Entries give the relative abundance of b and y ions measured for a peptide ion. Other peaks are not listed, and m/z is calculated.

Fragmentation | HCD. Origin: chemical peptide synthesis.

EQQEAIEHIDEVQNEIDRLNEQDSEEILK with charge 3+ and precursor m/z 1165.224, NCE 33
147.113[729] (y1);258.108[393] (b2);260.197[1000] (y2);373.281[334] (y3);386.167[275] (b3);
502.324[280] (y4);515.210[106] (b4);586.247[114] (b5);631.366[160] (y5);699.331[95] (b6);
718.398[179] (y6);965.432[171] (b8);1078.516[78] (b9);1145.551[125] (b19^2+);1193.543[108] (b10);
1388.636[124] (b23^2+);1561.195[139] (b26^2+);1588.781[175] (y13)

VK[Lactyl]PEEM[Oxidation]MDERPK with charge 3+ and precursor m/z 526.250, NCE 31
147.113[644] (y1);244.166[187] (y2);300.192[539] (b2);322.672[4] (y5^2+);400.267[64] (y3);
467.206[12] (b7^2+);529.309[236] (y4);590.752[41] (y9^2+);639.279[1000] (y10^2+);644.336[150] (y5);
739.337[30] (y11^2+);775.377[206] (y6);802.365[110] (b6);922.412[115] (y7);1051.455[58] (y8);
1180.497[20] (y9)

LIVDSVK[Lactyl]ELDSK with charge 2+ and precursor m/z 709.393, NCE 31
147.113[79] (y1);227.175[1000] (b2);234.145[227] (y2);326.244[84] (b3);349.172[158] (y3);
396.211[3] (y6^2+);441.271[63] (b4);445.745[5] (y7^2+);462.256[168] (y4);489.261[23] (y8^2+);
528.303[23] (b5);546.775[4] (y9^2+);591.298[210] (y5);596.309[11] (y10^2+);791.415[377] (y6);
827.487[10] (b7);890.483[94] (y7);956.530[4] (b8);977.515[308] (y8);1069.614[3] (b9);
1092.542[533] (y9);1191.610[766] (y10);1304.694[40] (y11)

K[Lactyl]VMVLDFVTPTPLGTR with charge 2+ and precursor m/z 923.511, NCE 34
175.119[290] (y1);276.167[15] (y2);300.192[1000] (b2);333.188[68] (y3);431.232[925] (b3);
446.272[18] (y4);530.301[166] (b4);543.325[215] (y5);643.385[24] (b5);644.373[43] (y6);
741.425[700] (y7);758.412[25] (b6);842.473[718] (y8);905.480[37] (b7);941.541[518] (y9);
1088.610[767] (y10);1203.637[810] (y11);1303.697[26] (b11);1316.721[884] (y12);1415.789[387] (y13);
1546.830[457] (y14);1645.898[43] (y15)

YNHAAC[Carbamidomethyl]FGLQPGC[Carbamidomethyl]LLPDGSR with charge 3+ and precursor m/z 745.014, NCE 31
175.119[629] (y1);319.172[423] (y3);459.229[47] (y8^2+);461.187[39] (b8^2+);531.252[1000] (y5);
536.266[215] (y10^2+);557.247[439] (b5);644.336[534] (y6);717.277[195] (b6);757.420[165] (y7);
795.353[61] (b14^2+);864.346[55] (b7);900.421[76] (b16^2+);917.451[96] (y8);921.367[159] (b8);
974.472[341] (y9);1034.451[193] (b9);1071.525[842] (y10);1162.510[113] (b10);1199.584[43] (y11);
1369.689[160] (y13)

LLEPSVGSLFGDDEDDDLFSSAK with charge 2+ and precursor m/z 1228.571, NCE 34
147.113[180] (y1);218.150[188] (y2);227.175[701] (b2);305.182[246] (y3);356.218[172] (b3);
392.214[565] (y4);539.282[504] (y5);639.371[59] (b6);652.366[529] (y6);767.393[311] (y7);
783.425[61] (b8);882.420[329] (y8);997.447[238] (y9);1050.966[211] (y20^2+);1126.490[212] (y10);
1241.517[348] (y11);1356.544[187] (y12);1413.565[1000] (y13);1560.634[767] (y14);1673.718[182] (y15);
1760.750[158] (y16);1817.771[428] (y17);1917.860[53] (b18)

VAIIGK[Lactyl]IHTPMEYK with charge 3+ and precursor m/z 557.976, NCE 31
147.113[593] (y1);171.113[1000] (b2);220.113[6] (y3^2+);284.197[397] (b3);310.176[617] (y2);
397.281[6] (b4);439.219[95] (y3);452.784[12] (b8^2+);453.213[47] (y7^2+);454.302[19] (b5);
509.755[67] (y8^2+);570.259[36] (y4);609.813[91] (y9^2+);638.324[895] (y10^2+);667.312[418] (y5);
694.866[823] (y11^2+);751.408[361] (y12^2+);768.360[213] (y6);786.926[274] (y13^2+);905.419[331] (y7);
1018.503[145] (y8);1218.619[19] (y9);1275.640[128] (y10);1388.724[3] (y11)

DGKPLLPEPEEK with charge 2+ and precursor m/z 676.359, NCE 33
147.113[482] (y1);173.056[26] (b2);276.155[206] (y2);301.151[128] (b3);398.203[65] (b4);
502.251[751] (y4);511.287[62] (b5);590.335[52] (y10^2+);624.372[145] (b6);631.293[86] (y5);
728.346[1000] (y6);841.430[258] (y7);954.514[37] (y8);1051.567[988] (y9)